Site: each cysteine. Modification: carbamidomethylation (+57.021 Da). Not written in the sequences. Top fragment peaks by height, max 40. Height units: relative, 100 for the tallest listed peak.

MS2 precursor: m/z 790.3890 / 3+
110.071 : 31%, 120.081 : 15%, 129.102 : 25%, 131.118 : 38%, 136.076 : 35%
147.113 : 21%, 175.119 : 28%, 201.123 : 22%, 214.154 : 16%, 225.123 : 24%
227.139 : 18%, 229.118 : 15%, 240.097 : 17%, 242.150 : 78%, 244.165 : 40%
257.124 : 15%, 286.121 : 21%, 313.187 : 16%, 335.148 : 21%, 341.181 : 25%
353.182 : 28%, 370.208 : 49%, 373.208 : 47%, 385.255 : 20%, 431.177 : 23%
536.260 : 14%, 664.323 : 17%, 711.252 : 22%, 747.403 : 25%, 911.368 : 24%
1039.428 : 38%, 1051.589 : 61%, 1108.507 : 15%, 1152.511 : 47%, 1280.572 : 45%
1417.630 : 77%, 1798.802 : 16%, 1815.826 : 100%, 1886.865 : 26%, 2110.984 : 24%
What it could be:
1. IQQLAPGMIHQIQTVCSECR (99%)
Calculated mass: 2368.1450 Da; Backbone bonds with an ion: 12 of 19; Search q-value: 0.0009; Neutral mass: 2368.145 Da; Specificity: one end was not made by the enzyme
Annotated peaks: {"imm H": 110.071, "y1": 175.119, "internal TV": 201.123, "a2": 214.154, "b2-NH3": 225.123, "b2": 242.150, "internal QQ": 257.124, "internal PGM": 286.121, "internal QLA": 313.187, "y2": 335.148, "b3-NH3": 353.182, "b3": 370.208, "internal PGMIH": 536.260, "internal PGMIHQ": 664.323, "y5": 711.252, "y7": 911.368, "y8": 1039.428, "y9": 1152.511, "y10": 1280.572, "y11": 1417.630, "y15-NH3": 1798.802, "y15": 1815.826, "y16": 1886.865, "y18-NH3": 2110.984}

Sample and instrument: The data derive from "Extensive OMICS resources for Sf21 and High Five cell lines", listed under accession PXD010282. Species in the dataset: Spodoptera frugiperda and Trichoplusia ni. Sample details: strain: Sf21; material: cells; extract: tryptic peptides, high pH reversed-phase prefractionated; method: MaxQuant Andromeda peak list, HCD FTMS. Cleaved with trypsin. Fragment peaks have been charge-reduced to 1+ wherever their charge could be determined.